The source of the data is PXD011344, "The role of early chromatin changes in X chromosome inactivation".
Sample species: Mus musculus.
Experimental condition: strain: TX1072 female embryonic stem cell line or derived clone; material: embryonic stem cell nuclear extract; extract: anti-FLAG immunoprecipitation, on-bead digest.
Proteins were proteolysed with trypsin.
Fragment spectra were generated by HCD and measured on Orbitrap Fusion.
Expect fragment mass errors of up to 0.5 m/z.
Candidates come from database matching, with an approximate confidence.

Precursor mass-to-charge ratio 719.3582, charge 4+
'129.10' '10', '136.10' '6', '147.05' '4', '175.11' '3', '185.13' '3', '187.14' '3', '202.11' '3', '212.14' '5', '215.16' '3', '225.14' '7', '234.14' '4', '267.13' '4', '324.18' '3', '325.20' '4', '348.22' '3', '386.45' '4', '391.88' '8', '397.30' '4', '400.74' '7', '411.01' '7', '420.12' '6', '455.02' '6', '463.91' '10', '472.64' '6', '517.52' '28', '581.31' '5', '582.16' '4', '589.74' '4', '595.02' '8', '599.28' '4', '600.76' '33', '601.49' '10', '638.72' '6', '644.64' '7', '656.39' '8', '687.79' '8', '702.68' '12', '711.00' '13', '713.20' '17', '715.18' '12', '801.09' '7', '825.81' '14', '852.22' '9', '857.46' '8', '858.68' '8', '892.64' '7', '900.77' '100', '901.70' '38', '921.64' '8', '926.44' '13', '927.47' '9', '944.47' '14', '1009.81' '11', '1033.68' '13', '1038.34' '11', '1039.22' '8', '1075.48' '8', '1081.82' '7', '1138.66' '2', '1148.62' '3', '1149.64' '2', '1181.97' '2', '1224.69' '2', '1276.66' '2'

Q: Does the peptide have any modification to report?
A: The answer is no.

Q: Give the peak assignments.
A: 129.10 (y1-H2O), 136.10 (imm Y), 147.05 (y1), 225.14 (b2), 234.14 (y2), 324.18 (b3), 397.30 (y3), 400.74 (b8++), 517.52 (y9++), 581.31 (b6-H2O), 599.28 (b6), 600.76 (y16+++), 713.20 (b7), 715.18 (parent-H2O++++), 852.22 (y15++), 857.46 (b9), 900.77 (y16++), 921.64 (b18++), 926.44 (b10-H2O), 944.47 (b10), 1009.81 (y18++), 1033.68 (y9), 1038.34 (y19++), 1075.48 (b11), 1081.82 (y20++), 1138.66 (y21++), 1148.62 (y10), 1149.64 (y10 isotope), 1276.66 (y11)

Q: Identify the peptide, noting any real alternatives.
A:
#1 HSVSTSNSGSMPNLAQKDPLRNGVYSK, 0.99

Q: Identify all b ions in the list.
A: b2, b3, b6, b7, b8, b9, b10, b11 and b18.